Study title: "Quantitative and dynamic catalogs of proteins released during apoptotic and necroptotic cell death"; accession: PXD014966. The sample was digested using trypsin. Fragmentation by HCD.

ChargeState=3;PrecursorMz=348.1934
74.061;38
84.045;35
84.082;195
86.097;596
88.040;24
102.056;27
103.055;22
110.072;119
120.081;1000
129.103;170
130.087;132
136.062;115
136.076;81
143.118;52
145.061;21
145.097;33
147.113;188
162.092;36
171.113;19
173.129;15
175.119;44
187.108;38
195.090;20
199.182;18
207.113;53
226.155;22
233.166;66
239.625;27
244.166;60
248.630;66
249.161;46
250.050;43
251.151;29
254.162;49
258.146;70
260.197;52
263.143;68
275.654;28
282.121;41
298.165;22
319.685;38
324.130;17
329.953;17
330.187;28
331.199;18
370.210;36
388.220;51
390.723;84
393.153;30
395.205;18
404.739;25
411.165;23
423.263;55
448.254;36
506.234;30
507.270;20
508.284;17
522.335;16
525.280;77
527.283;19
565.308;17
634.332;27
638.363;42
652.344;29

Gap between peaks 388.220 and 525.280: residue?
The gap amounts to 137.060; the matching residue is histidine (H) at residue mass 137.059.

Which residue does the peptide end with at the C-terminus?
Lysine [K].

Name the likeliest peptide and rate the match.
FSGLLHGSPK
How sure: firm
Could also be: none in contention

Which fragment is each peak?
74.061: y1++ | 84.082: imm. K-NH3 | 86.097: imm. L/I | 110.072: imm. H | 120.081: imm. F | 129.103: y1-H2O | 130.087: y1-NH3 | 143.118: internal GL-CO | 145.061: internal SG | 147.113: y1 | 171.113: internal GL | 195.090: internal HG | 207.113: a2 | 226.155: y2-H2O | 244.166: y2 | 251.151: internal LH | 258.146: internal SGL | 263.143: y5++ | 282.121: internal HGS | 319.685: y6++ | 331.199: y3 | 370.210: y4-H2O | 388.220: y4 | 395.205: internal LHGS | 404.739: y8++ | 448.254: y9++ | 507.270: y5-H2O | 525.280: y5 | 638.363: y6

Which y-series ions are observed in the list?
y1, y2, y3, y4, y5, y6, y8 and y9.

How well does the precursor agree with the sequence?
m/z (calc) = 348.1942; error = -2.3 ppm.

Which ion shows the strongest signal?
That's imm. F at m/z 120.081, in other words the immonium ion of phenylalanine.